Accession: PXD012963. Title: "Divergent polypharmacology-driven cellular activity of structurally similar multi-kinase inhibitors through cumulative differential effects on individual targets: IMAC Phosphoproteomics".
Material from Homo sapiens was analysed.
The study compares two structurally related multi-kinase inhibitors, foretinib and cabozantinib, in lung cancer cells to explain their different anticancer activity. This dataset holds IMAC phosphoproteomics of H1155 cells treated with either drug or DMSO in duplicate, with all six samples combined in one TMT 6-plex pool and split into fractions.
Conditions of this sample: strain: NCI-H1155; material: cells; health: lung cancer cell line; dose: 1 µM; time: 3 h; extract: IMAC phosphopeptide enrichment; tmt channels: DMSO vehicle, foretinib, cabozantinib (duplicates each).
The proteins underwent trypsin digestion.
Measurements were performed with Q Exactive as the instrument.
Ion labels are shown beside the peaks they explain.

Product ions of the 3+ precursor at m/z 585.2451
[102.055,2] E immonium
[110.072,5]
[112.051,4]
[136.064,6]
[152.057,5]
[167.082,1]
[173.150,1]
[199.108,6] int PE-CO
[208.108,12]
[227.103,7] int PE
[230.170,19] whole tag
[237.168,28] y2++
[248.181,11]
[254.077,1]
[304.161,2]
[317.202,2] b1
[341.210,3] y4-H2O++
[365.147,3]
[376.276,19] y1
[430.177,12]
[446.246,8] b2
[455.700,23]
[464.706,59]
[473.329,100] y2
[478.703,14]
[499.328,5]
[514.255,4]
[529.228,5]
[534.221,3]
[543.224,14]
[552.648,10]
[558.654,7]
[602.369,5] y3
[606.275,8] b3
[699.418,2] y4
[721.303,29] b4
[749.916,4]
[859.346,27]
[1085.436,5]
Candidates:
* (+229.16)-SEC(+57.02)DS(+79.97)S(+79.97)PEPK(+229.16), near certain, 99%
Mods: a TMT 6/10/11-plex tag on the N-terminus, carbamidomethylation on C3, phosphorylation on S5, phosphorylation on S6 and a TMT 6/10/11-plex tag on K10; Mass error: +2.9 ppm; Explained intensity: 49%; Bonds covered: 8 of 9; Protein: Serine/arginine repetitive matrix protein 2 (SRRM2, Q9UQ35); Species: Homo sapiens; Precursor neutral mass: 1752.713 Da; Order taken from the database: none